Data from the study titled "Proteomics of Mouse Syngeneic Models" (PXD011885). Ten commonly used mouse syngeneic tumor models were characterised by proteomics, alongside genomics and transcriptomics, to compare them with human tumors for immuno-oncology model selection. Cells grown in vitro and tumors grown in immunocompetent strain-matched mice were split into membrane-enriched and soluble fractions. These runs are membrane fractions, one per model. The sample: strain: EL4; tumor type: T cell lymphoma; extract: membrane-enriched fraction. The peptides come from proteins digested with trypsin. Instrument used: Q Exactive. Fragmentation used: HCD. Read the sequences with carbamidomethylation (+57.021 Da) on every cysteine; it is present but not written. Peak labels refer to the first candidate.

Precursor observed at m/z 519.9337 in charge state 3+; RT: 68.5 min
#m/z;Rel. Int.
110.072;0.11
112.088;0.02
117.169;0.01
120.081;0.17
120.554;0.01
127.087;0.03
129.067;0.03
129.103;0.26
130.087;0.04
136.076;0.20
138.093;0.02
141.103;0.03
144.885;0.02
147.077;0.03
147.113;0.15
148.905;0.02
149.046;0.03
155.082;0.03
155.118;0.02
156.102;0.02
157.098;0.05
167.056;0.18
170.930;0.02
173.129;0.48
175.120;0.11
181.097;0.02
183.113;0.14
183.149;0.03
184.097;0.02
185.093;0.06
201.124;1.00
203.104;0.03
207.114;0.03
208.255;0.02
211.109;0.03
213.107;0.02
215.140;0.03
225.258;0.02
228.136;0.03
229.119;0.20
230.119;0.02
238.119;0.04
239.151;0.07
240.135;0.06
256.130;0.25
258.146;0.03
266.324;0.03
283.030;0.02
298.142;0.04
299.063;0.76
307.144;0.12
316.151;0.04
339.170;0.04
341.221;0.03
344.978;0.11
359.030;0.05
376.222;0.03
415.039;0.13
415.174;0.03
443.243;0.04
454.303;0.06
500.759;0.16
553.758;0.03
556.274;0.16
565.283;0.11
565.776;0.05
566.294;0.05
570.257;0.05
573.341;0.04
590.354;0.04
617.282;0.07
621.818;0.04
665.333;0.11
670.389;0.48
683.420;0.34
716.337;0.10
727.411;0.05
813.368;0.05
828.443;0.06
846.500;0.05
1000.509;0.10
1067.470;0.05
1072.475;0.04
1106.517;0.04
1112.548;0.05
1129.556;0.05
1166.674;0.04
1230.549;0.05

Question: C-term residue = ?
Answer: Lysine, K.

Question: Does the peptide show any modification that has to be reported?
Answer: Yes, the following: deamidation on N6.

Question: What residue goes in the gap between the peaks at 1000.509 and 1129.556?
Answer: They sit 129.047 apart, and that matches glutamate (E) (residue mass 129.043).

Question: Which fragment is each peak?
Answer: 110.072 [Imm-H]; 129.103 [y1-H2O]; 130.087 [y1-NH3]; 147.113 [y1]; 201.124 [a2]; 211.109 [b2-H2O]; 229.119 [b2]; 258.146 [y2-NH3]; 298.142 [b3-H2O]; 316.151 [b3]; 376.222 [y3]; 443.243 [y8^2]; 500.759 [y9^2]; 556.274 [y10-H2O^2]; 565.283 [y10^2]; 590.354 [y5]; 621.818 [y11^2]; 665.333 [y12^2]; 727.411 [y6]; 813.368 [b8-H2O]; 1000.509 [y9]; 1129.556 [y10]

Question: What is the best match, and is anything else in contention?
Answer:
- DLSLEN[Deamidated]GTHTLTQK [99%]

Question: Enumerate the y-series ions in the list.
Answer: y1, y3, y5, y6, y8, y9, y10, y11 and y12.

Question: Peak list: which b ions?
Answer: b2 and b3.

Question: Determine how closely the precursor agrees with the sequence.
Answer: Against the calculated m/z of 519.9300, the error is +7.1 ppm.